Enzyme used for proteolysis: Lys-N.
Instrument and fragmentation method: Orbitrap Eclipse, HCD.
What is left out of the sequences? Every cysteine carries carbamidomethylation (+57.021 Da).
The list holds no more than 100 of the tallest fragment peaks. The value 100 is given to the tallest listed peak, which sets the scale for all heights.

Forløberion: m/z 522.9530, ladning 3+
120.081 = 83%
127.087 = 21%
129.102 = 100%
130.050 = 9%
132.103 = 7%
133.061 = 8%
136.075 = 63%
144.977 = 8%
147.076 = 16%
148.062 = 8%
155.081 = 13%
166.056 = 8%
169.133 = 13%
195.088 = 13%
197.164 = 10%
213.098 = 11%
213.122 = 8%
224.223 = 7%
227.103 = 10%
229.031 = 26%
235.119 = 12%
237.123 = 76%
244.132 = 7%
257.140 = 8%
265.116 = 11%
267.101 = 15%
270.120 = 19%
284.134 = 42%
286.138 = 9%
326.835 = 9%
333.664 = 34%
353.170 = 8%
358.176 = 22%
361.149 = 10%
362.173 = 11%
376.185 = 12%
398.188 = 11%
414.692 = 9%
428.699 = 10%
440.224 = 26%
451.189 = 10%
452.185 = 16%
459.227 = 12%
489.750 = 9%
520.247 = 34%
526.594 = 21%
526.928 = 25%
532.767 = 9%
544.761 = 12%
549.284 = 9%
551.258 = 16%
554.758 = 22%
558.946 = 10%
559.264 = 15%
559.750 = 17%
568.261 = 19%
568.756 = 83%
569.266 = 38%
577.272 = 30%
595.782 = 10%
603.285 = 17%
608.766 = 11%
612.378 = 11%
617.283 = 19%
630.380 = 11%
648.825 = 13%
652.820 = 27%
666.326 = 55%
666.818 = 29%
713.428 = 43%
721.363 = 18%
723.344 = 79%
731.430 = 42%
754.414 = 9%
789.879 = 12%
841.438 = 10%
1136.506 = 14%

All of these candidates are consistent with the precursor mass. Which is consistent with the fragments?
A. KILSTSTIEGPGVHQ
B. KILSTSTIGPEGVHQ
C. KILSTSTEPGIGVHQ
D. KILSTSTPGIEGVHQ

Answer B: KILSTSTIGPEGVHQ. Tally of matched b and y ions: 7 for A, 10 for B, 5 for C and 6 for D.

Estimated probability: 0.99
Fragment matches: {"130.050": "y1-NH3", "147.076": "y1", "169.133": "b3-H2O++", "284.134": "y2", "286.138": "int. EGV", "333.664": "y6++", "353.170": "y7-H2O++", "362.173": "y7++", "440.224": "y4", "520.247": "int. PEGVH", "551.258": "y5-H2O", "569.266": "y5", "630.380": "b6", "666.326": "y6", "723.344": "y7", "731.430": "b7"}